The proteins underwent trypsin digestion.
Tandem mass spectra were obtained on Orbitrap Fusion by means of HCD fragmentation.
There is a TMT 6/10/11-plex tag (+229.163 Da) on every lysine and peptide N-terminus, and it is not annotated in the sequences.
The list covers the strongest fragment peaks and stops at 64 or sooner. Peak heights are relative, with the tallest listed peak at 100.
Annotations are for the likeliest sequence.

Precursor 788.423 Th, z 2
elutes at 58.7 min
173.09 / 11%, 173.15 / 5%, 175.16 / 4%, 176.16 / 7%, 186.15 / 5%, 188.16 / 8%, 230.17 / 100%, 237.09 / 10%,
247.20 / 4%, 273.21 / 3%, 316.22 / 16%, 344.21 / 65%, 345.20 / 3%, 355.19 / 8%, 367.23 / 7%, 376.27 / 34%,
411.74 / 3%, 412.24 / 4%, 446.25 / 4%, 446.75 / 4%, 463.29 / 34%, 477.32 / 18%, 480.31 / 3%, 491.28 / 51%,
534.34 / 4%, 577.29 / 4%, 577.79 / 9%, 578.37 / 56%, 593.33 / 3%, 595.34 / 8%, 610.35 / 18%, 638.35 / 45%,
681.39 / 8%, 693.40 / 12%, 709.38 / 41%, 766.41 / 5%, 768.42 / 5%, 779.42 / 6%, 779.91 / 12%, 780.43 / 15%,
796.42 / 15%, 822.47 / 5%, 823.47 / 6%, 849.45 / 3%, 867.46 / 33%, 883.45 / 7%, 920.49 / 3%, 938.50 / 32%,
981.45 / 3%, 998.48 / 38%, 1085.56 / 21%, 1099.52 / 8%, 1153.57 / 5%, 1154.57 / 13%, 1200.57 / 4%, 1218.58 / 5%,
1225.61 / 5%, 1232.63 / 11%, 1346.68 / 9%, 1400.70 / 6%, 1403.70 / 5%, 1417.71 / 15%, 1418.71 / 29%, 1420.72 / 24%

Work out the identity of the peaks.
{"376.27": "y1 +K", "477.32": "y2 +T", "578.37": "y3 +T", "693.40": "y4 +D", "780.43": "y5 +S", "867.46": "y6 +S", "938.50": "y7 +A", "1085.56": "y8 +F", "1232.63": "y9 +F", "344.21": "b1 +N", "491.28": "b2 +F", "638.35": "b3 +F", "709.38": "b4 +A", "796.42": "b5 +S", "883.45": "b6 +S", "998.48": "b7 +D", "1099.52": "b8 +T", "1200.57": "b9 +T", "849.45": "y6-H2O", "920.49": "y7-H2O", "981.45": "b7-NH3", "316.22": "a1", "463.29": "a2", "610.35": "a3", "681.39": "a4", "768.42": "a5", "779.42": "precursor-H2O²⁺", "779.91": "precursor-NH3²⁺", "230.17": "cleaved tag"}

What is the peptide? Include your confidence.
NFFASSDTTK
Conf.: 99%

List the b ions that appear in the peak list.
b1, b2, b3, b4, b5, b6, b7, b8 and b9.

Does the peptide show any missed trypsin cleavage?
No site was missed.

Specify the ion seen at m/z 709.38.
m/z 709.38 represents b4, namely the first 4 residues (NFFA), charge 1+.

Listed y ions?
y1, y2, y3, y4, y5, y6, y7, y8 and y9.